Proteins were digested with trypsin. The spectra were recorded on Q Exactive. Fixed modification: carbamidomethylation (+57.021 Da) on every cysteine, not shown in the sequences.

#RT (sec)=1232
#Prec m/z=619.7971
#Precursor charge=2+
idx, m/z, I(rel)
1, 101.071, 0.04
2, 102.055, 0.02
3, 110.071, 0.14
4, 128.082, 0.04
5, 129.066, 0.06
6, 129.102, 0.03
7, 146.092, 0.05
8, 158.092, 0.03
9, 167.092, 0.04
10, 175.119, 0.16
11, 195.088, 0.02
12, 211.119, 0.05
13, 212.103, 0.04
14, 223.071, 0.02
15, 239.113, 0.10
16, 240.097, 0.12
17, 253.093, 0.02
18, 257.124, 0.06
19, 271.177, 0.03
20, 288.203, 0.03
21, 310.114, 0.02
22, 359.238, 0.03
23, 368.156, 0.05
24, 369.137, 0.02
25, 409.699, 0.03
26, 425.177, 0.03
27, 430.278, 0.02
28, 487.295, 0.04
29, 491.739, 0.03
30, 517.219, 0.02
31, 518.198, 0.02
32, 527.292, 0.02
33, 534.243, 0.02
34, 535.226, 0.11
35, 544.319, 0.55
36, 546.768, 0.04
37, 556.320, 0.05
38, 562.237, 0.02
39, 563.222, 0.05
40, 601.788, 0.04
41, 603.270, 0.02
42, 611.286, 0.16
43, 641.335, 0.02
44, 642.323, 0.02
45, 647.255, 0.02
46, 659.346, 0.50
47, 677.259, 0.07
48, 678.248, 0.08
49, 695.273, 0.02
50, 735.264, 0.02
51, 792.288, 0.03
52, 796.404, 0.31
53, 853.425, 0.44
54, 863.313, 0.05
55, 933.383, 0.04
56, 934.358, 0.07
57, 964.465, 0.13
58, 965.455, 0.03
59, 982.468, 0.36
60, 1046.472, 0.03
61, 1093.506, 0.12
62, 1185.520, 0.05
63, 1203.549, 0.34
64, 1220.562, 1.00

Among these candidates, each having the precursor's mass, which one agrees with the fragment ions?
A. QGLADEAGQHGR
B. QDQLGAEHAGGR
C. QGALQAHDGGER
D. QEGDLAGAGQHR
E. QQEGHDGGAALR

Option: E; peptide: QQEGHDGGAALR. The b and y ion matches total 1 for A, 1 for B, 4 for C, 1 for D and 13 for E.

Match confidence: 99%
Assignments: 101.071 [a1]; 102.055 [imm(E)]; 110.071 [imm(H)]; 129.066 [internal GA]; 158.092 [y1-NH3]; 167.092 [internal GH-CO]; 175.119 [y1]; 195.088 [internal GH]; 239.113 [b2-H2O]; 240.097 [b2-NH3]; 253.093 [internal HD]; 257.124 [b2]; 271.177 [y2-NH3]; 288.203 [y2]; 310.114 [internal GHD]; 359.238 [y3]; 368.156 [b3-H2O]; 369.137 [b3-NH3]; 425.177 [b4-H2O]; 430.278 [y4]; 487.295 [y5]; 491.739 [y10++]; 527.292 [y6-NH3]; 544.319 [y6]; 562.237 [b5-H2O]; 563.222 [b5-NH3]; 611.286 [parent-NH3++]; 641.335 [y7-H2O]; 642.323 [y7-NH3]; 659.346 [y7]; 677.259 [b6-H2O]; 678.248 [b6-NH3]; 695.273 [b6]; 735.264 [b7-NH3]; 792.288 [b8-NH3]; 796.404 [y8]; 853.425 [y9]; 933.383 [b10-H2O]; 934.358 [b10-NH3]; 964.465 [y10-H2O]; 982.468 [y10]; 1046.472 [b11-H2O]; 1093.506 [y11-NH3]